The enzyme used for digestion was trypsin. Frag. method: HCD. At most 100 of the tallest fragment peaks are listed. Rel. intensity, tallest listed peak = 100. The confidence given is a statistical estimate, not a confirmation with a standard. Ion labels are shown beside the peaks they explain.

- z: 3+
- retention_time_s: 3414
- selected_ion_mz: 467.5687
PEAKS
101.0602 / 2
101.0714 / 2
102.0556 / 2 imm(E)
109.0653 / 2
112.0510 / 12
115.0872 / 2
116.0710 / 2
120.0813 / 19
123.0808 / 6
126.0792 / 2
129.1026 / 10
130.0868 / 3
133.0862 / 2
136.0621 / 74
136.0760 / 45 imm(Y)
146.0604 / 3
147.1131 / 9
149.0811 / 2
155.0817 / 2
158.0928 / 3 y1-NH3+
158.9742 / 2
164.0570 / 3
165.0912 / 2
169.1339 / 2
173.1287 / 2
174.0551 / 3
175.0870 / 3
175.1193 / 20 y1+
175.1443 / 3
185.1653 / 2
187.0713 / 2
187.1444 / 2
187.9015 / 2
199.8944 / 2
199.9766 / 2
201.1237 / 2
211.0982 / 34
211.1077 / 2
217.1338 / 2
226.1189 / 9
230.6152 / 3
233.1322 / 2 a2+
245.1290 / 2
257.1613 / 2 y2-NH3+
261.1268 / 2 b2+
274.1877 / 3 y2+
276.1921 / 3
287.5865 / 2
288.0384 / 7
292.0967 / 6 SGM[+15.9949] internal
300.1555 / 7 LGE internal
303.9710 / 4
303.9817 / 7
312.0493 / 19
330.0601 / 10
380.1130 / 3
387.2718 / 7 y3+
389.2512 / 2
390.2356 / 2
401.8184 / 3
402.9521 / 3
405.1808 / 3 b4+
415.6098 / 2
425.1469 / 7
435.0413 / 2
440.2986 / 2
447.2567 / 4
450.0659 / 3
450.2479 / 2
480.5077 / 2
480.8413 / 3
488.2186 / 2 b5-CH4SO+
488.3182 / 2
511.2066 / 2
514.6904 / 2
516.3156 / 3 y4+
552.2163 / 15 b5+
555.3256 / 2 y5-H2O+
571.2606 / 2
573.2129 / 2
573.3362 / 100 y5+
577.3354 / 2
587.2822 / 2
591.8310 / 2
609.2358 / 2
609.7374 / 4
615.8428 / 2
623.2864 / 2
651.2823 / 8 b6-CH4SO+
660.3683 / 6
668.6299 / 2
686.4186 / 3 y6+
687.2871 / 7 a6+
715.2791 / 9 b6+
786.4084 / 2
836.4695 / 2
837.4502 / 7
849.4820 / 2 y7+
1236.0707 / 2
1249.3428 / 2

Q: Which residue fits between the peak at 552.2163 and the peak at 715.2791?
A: The separation is 163.0628, consistent with tyrosine (Y) at residue mass 163.0633.

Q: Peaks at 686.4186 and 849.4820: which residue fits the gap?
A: Taking the difference yields 163.0634, in agreement with tyrosine (Y), residue mass 163.0633.

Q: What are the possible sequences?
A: {"M[+15.9949]ISGM[+15.9949]YLGEIVR": "very high"}